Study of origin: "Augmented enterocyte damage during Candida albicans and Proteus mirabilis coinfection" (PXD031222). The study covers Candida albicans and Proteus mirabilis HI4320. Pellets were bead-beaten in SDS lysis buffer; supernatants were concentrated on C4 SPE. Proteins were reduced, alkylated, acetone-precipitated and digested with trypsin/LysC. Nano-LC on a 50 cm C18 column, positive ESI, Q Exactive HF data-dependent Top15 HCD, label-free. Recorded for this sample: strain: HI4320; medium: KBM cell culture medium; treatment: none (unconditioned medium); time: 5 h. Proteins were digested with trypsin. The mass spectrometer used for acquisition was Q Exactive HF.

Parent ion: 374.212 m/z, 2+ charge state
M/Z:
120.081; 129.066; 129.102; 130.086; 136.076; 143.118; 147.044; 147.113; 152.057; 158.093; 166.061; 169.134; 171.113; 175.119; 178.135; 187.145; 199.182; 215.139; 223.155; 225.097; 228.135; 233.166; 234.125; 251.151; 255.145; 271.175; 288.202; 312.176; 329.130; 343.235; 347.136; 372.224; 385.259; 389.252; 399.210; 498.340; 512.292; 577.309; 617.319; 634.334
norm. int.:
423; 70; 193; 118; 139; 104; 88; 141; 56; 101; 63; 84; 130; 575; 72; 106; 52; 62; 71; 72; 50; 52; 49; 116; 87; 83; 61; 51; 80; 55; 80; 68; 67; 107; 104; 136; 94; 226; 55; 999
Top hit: IGGMTLR
Confidence: confident, 99%
Mods: none; Theoretical neutral mass: 746.4109 Da; Intensity explained: 52%; Bonds covered: 6 of 6; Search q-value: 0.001; Organism: Proteus mirabilis
What each peak is: a2 143.118; y1-17 158.093; b2 171.113; y1 175.119; internal-TL-28 187.145; internal-TL 215.139; b3 228.135; y2-17 271.175; y2 288.202; internal-GGMT 347.136; y3-17 372.224; y3 389.252; y5 577.309; y6 634.334